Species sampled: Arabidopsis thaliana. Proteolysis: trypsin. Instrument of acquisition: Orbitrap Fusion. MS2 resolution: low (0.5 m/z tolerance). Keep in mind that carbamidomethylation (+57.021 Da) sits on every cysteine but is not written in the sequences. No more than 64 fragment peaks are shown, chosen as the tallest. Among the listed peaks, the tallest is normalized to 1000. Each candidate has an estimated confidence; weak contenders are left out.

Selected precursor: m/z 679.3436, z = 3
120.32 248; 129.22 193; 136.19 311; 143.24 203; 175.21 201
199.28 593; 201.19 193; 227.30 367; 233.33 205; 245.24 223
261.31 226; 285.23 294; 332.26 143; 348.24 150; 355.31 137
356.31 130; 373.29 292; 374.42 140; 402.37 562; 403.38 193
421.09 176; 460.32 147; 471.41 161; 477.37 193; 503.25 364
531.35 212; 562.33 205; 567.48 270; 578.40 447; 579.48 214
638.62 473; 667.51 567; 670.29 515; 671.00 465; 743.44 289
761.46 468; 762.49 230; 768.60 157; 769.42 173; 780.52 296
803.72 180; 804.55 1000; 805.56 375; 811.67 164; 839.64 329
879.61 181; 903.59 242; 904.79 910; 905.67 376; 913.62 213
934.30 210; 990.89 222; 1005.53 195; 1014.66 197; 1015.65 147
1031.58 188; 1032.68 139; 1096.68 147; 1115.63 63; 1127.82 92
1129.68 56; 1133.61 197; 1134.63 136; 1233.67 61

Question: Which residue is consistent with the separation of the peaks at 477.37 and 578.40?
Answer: Observed 101.03, residue mass 101.05, matched to threonine (T).

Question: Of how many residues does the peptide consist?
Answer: Number of residues: 17.

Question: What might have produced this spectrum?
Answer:
#1 FHFELSPM(ox)QVLITENSK (confident)

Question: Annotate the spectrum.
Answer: 129.22 is y1-H2O; 143.24 is b2 2+; 285.23 is b2; 348.24 is y3; 460.32 is y4-NH3; 477.37 is y4; 503.25 is b8 2+; 567.48 is b9 2+; 578.40 is y5; 579.48 is y5 M+1; 638.62 is y11 2+; 743.44 is b6-H2O; 761.46 is b6; 762.49 is b6 M+1; 780.52 is b13 2+; 804.55 is y7; 805.56 is y7 M+1; 903.59 is y8; 1005.53 is b8; 1014.66 is y9-NH3; 1015.65 is y9-NH3 M+1; 1031.58 is y9; 1032.68 is y9 M+1; 1115.63 is b9-H2O; 1133.61 is b9; 1134.63 is b9 M+1